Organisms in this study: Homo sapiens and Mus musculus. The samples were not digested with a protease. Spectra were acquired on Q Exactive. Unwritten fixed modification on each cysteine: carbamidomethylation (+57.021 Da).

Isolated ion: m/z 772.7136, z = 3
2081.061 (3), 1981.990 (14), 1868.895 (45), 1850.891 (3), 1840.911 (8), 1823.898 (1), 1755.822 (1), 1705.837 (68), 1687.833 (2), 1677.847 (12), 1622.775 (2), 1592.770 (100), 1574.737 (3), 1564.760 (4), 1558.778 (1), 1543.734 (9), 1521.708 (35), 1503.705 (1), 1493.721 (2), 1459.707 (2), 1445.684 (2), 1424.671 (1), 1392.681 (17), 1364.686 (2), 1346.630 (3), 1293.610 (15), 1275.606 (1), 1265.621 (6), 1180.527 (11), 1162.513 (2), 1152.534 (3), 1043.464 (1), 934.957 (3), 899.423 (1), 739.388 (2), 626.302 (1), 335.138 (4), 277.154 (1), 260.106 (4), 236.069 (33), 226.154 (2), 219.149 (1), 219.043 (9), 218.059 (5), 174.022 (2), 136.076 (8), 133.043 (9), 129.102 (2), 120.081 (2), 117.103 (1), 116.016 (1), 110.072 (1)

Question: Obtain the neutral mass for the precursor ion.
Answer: 2315.119 Da; that is (m/z − 1.00728) times 3.

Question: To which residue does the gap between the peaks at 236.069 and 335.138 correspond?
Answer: gap=99.069; residue=valine (V); residue mass=99.068

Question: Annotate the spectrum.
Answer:
* 236.07 = y2
* 335.14 = y3
* 626.30 = b5
* 739.39 = b6
* 899.42 = b7
* 1043.46 = b9
* 1180.53 = b10
* 1293.61 = b11
* 1392.68 = b12
* 1521.71 = b13
* 1592.77 = b14
* 1705.84 = b15
* 1868.90 = b16
* 934.96 = b16(2+)
* 1981.99 = b17
* 2081.06 = b18
* 218.06 = y2-18
* 1162.51 = b10-18
* 1275.61 = b11-18
* 1503.71 = b13-18
* 1574.74 = b14-18
* 1687.83 = b15-18
* 1850.89 = b16-18
* 219.15 = a2
* 1152.53 = a10
* 1265.62 = a11
* 1364.69 = a12
* 1493.72 = a13
* 1564.76 = a14
* 1677.85 = a15
* 1840.91 = a16
* 260.11 = internal-VC
* 277.15 = internal-LY
* 110.07 = H immonium
* 120.08 = F immonium
* 133.04 = C(cam) immonium
* 136.08 = Y immonium

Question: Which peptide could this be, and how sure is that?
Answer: FVNQHLCGSHLVEALYLVCG
ID confidence: 99%
Other contenders: n/a

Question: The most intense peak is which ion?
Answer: Ion b14 is the peak at m/z 1592.770: the first 14 residues (FVNQHLCGSHLVEA), charge 1+.

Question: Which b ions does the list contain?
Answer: b5, b6, b7, b9, b10, b11, b12, b13, b14, b15, b16, b17 and b18.